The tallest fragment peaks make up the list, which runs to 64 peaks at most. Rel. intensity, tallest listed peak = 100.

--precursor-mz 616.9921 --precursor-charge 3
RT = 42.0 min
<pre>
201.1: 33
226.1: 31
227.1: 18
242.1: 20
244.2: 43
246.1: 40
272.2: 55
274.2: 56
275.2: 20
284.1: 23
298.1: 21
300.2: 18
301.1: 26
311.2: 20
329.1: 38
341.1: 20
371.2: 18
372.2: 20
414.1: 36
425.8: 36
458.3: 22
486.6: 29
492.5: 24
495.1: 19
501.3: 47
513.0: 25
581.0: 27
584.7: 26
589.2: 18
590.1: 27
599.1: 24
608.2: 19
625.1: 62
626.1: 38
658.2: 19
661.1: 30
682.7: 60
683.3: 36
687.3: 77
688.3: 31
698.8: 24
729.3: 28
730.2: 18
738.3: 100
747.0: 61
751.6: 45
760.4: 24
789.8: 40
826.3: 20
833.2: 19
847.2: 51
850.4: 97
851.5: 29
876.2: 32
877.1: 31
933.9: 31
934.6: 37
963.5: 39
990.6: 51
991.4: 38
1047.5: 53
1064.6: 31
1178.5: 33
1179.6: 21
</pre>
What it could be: {"GVSIQWNTLYGETKPR": 0.99}
Modifications: none | Molecular formula: C83H129N23O25 | Calculated monoisotopic mass: 1847.9530 Da | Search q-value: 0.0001 | Protein: Polyketide synthase PksJ (pksJ, P40806) | Neutral mass: 1847.954 Da
Peaks accounted for:
226.1 → b(3)-H2O
244.2 → b(3)
272.2 → y(2)
425.8 → y(7)^2
501.3 → y(4)
590.1 → y(10)^2
682.7 → y(11)^2
687.3 → y(6)
688.3 → y(6)+i
747.0 → y(12)^2
789.8 → b(14)^2
847.2 → y(14)^2
850.4 → y(7)
851.5 → y(7)+i
963.5 → y(8)
1064.6 → y(9)
1178.5 → y(10)
1179.6 → y(10)+i

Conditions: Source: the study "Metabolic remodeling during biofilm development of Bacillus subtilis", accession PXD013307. Biological source: Bacillus subtilis subsp. subtilis NCIB 3610 = ATCC 6051 = DSM 10. Recorded for this sample: strain: NCIB 3610; material: pellicle biofilm cells; time: 32 h. Proteins were proteolysed with trypsin. Precursors were fragmented using HCD. Low-resolution MS/MS; allow 0.5 m/z on fragment masses.